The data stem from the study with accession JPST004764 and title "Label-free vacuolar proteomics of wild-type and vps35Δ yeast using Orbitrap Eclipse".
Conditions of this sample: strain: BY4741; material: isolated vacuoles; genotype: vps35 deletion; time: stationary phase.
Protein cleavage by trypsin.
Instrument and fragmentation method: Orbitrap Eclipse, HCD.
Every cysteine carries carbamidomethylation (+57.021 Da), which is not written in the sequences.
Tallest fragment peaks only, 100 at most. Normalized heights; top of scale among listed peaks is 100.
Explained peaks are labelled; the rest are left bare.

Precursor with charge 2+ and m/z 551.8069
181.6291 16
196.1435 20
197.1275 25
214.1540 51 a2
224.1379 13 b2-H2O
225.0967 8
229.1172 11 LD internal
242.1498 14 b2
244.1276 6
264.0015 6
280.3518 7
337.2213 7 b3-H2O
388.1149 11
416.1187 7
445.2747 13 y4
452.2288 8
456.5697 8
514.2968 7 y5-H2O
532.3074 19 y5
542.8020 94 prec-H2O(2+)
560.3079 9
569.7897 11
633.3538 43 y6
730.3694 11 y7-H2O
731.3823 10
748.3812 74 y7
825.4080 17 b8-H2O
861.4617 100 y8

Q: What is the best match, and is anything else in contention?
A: QILDTSGQIK 99%

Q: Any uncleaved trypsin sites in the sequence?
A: No missed cleavages.

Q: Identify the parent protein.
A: Meiotic sister chromatid recombination protein 1 (MSC1, Q03104), residues 226 to 235.